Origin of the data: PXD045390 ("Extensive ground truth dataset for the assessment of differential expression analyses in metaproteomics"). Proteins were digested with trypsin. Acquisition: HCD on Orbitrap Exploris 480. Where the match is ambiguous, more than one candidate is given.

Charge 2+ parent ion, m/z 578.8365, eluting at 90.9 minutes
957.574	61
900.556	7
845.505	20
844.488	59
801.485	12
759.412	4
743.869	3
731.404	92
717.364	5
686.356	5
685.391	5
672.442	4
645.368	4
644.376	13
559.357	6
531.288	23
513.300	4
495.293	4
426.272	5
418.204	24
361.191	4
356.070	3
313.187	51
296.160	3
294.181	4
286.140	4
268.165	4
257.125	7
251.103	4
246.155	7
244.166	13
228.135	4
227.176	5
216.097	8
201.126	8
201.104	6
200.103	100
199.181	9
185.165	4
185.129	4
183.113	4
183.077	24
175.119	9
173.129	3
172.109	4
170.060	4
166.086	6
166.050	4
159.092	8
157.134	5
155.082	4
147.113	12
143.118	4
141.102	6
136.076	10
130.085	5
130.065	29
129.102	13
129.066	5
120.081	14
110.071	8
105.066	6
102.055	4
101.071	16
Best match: AQLISLIGDRA
Match confidence: 0.99
Mods: none
Chemical formula: C50H89N15O16
Monoisotopic mass: 1155.6612 Da
Bonds covered: 7 of 10
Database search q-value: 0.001
Observed mass: 1155.658 Da
Explained peaks:
957.574	61 (y9)
900.556	7 (?)
845.505	20 (?)
844.488	59 (y8)
801.485	12 (?)
759.412	4 (?)
743.869	3 (?)
731.404	92 (y7)
717.364	5 (?)
686.356	5 (?)
685.391	5 (?)
672.442	4 (?)
645.368	4 (?)
644.376	13 (y6)
559.357	6 (?)
531.288	23 (y5)
513.300	4 (b5)
495.293	4 (b5-H2O)
426.272	5 (b4)
418.204	24 (y4)
361.191	4 (?)
356.070	3 (?)
313.187	51 (b3)
296.160	3 (b3-NH3)
294.181	4 (?)
286.140	4 (int. IGD)
268.165	4 (?)
257.125	7 (?)
251.103	4 (?)
246.155	7 (y2)
244.166	13 (?)
228.135	4 (?)
227.176	5 (int. LI)
216.097	8 (?)
201.126	8 (?)
201.104	6 (?)
200.103	100 (b2)
199.181	9 (int. LI-CO)
185.165	4 (?)
185.129	4 (?)
183.113	4 (?)
183.077	24 (b2-NH3)
175.119	9 (?)
173.129	3 (?)
172.109	4 (a2)
170.060	4 (?)
166.086	6 (?)
166.050	4 (?)
159.092	8 (?)
157.134	5 (?)
155.082	4 (?)
147.113	12 (?)
143.118	4 (?)
141.102	6 (?)
136.076	10 (?)
130.085	5 (?)
130.065	29 (?)
129.102	13 (?)
129.066	5 (?)
120.081	14 (?)
110.071	8 (?)
105.066	6 (?)
102.055	4 (?)
101.071	16 (imm(Q))